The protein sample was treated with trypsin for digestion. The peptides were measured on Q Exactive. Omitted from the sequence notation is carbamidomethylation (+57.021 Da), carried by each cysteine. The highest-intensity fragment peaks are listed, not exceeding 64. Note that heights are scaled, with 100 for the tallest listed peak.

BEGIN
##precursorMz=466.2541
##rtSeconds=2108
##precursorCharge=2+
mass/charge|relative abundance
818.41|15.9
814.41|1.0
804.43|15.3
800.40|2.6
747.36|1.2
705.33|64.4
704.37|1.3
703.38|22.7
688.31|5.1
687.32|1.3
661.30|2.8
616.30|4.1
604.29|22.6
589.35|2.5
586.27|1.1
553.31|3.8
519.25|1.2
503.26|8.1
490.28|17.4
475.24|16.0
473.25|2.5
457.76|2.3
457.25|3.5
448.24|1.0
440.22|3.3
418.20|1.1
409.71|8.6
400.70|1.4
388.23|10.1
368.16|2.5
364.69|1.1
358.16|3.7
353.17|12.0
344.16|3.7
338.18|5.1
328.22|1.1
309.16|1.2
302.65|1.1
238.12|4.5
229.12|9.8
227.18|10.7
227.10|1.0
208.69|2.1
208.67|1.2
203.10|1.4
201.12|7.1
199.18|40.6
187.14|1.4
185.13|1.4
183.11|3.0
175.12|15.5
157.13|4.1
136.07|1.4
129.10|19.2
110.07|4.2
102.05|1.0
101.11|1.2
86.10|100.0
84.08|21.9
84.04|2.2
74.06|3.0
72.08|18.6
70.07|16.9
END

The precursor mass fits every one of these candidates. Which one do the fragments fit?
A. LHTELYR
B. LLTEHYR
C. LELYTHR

LLTEHYR (B). Matched b and y ions stand at 4 for A, 10 for B and 3 for C.

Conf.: almost certain
Fragment assignments: imm(T) = 74.06, imm(E-H2O) = 84.04, imm(L/I) = 86.10, imm(E) = 102.05, imm(H) = 110.07, imm(Y) = 136.07, y1 = 175.12, a2 = 199.18, b2 = 227.18, y4²⁺ = 302.65, b3 = 328.22, y2 = 338.18, y5-H2O²⁺ = 344.16, y5²⁺ = 353.17, int TEH = 368.16, y6-H2O²⁺ = 400.70, y6²⁺ = 409.71, precursor-H2O²⁺ = 457.25, y3 = 475.24, y4-H2O = 586.27, y5-H2O = 687.32, y5-NH3 = 688.31, y5 = 705.33, y6-H2O = 800.40, y6 = 818.41